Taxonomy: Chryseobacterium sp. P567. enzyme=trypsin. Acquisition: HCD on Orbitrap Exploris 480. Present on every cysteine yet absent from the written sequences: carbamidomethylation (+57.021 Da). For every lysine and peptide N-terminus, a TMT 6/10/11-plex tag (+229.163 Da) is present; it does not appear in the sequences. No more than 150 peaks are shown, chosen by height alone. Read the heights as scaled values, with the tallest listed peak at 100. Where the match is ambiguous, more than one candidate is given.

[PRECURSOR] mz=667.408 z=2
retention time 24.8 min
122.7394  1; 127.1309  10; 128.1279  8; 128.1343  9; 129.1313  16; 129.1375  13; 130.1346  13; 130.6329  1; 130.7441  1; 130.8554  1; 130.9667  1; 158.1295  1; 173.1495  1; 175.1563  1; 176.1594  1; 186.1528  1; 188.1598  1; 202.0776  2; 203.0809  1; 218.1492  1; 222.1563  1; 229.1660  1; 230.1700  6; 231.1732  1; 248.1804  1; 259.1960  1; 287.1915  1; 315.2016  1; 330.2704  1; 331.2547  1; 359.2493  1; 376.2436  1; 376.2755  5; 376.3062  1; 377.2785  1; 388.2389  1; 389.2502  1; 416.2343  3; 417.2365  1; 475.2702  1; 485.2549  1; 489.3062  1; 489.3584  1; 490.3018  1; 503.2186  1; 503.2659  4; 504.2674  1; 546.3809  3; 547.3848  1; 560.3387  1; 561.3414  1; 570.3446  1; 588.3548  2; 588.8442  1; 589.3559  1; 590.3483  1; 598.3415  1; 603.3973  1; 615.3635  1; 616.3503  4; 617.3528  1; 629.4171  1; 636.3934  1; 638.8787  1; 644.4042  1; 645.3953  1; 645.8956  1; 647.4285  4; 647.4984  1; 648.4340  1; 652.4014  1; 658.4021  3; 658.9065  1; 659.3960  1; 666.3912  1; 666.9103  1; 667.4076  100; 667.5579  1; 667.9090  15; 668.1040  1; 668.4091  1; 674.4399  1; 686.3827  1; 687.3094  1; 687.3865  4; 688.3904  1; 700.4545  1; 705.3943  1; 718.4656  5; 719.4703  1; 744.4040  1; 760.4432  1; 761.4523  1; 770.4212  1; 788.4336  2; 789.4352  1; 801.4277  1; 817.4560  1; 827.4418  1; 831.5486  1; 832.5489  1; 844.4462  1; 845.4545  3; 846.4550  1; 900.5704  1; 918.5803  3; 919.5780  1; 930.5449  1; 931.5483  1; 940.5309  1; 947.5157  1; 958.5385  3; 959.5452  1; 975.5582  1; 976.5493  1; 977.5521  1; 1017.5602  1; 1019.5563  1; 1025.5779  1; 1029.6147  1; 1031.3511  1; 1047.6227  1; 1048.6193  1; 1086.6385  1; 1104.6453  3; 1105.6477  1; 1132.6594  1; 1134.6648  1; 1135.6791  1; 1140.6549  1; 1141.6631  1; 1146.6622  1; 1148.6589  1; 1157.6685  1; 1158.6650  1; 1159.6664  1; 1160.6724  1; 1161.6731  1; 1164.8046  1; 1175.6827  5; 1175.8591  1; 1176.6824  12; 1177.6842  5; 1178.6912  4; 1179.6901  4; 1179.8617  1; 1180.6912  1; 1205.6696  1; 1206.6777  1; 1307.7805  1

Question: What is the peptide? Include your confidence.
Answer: GESIATGIK (99%)

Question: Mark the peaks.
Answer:
precursor^2+	667.4076
reporter	129.1313
precursor^2+ 13C	667.9090
reporter	129.1375
reporter	130.1346
reporter	127.1309
reporter	128.1343
reporter	128.1279
intact tag	230.1700
y1	376.2755
y5	718.4656
b4	616.3503
b5	687.3865
y4	647.4285
b3	503.2659
y3	546.3809
b7	845.4545
b2	416.2343
b8	958.5385
y7	918.5803
precursor-H2O^2+	658.4021
b6	788.4336
a4	588.3548
a2	388.2389
y6	831.5486
y2	489.3584
a8	930.5449
b1	287.1915
precursor^2+ 13C2	668.4091
a3	475.2702
y8	1047.6227
b7-H2O	827.4418
a6	760.4432
y5 13C	719.4703
precursor-H2O^2+ 13C	658.9065
a5	659.3960
b6-H2O	770.4212
b5 13C	688.3904
y7 13C	919.5780
b8 13C	959.5452
b6 13C	789.4352
y3 13C	547.3848
y4 13C	648.4340
b7 13C	846.4550
b4-H2O	598.3415
a1	259.1960
b4 13C	617.3528
b3-H2O	485.2549
a4 13C	589.3559
y4-H2O	629.4171
y1 13C	377.2785
intact tag 13C	231.1732
b3 13C	504.2674
b2 13C	417.2365
y7-H2O	900.5704
y5-H2O	700.4545
a6 13C	761.4523
y6 13C	832.5489
b8-H2O	940.5309
a7	817.4560
y1-NH3	359.2493
a8 13C	931.5483
y8-H2O	1029.6147
y8 13C	1048.6193